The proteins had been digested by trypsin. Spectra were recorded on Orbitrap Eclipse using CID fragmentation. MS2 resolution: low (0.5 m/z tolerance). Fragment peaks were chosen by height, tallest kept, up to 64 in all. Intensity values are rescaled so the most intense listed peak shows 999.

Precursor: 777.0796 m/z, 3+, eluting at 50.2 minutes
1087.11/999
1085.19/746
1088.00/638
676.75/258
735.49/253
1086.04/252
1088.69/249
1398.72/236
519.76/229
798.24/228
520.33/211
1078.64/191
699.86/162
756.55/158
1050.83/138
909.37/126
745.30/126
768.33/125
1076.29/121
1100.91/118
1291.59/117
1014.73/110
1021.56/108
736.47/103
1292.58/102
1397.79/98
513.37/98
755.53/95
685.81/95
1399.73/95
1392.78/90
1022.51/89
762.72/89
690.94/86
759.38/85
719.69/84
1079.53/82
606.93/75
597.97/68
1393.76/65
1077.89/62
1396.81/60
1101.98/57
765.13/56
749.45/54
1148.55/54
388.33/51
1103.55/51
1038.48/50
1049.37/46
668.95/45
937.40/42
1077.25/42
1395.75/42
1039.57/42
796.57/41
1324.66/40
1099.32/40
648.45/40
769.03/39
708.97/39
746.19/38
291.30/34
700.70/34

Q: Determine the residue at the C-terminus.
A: Arginine [R].

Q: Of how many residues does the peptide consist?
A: Its length is 19 residues.

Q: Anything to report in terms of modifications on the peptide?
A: Yes, record acetylation on the N-terminus and a TMTpro tag on K3.

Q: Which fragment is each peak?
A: 513.37 = y5, 756.55 = y7 +SR, 1038.48 = y10 +PQG, 519.76 = y10 2+, 749.45 = y15 2+, 798.24 = y16 2+ +P, 676.75 = y17 3+ +K(tmtpro), 719.69 = y18 3+ +E, 735.49 = b3 +(ac)-MEK(tmtpro), 1291.59 = b9, 759.38 = b11 2+ +PQ, 909.37 = b14 2+ +GSR, 796.57 = y8-NH3, 736.47 = b3 isotope, 1039.57 = y10 isotope, 1292.58 = b9 isotope

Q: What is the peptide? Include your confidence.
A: (ac)-MEK(tmtpro)PAASTEPQGSRPALGR
Confidence: 0.99

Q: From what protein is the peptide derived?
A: START domain-containing protein 10 (Stard10, Q9JMD3), residues 1 to 19.

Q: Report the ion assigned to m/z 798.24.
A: The ion y16 2+ gives the peak at m/z 798.24; it corresponds to the last 16 residues (PAASTEPQGSRPALGR), charge 2+.

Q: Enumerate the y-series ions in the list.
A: y5, y7, y10, y15, y16, y17 and y18.